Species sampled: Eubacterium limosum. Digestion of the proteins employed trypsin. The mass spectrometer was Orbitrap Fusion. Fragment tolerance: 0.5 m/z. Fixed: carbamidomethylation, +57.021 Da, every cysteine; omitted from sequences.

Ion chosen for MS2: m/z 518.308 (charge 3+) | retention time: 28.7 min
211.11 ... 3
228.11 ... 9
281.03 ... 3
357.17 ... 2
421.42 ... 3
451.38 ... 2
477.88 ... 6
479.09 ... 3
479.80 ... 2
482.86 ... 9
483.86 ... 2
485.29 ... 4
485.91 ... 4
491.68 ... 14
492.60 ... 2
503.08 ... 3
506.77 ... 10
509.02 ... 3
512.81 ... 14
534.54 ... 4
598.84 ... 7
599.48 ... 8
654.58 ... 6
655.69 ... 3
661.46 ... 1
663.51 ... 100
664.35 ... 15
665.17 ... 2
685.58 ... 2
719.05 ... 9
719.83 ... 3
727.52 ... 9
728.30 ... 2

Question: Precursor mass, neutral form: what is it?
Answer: Computed: 1551.902 Da. Method: (m/z − 1.00728) × 3.

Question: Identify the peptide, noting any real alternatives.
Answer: VQEEILSQIPLKR - 99%

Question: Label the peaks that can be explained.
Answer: y11 2+ (663.51), b2 (228.11), y12 2+ (727.52), y10 2+ (598.84), y8 2+ (477.88), y7 2+ (421.42)

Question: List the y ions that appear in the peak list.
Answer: y7, y8, y10, y11 and y12.

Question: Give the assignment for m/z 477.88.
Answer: m/z 477.88 is y8 2+: the last 8 residues (LSQIPLKR), charge 2+.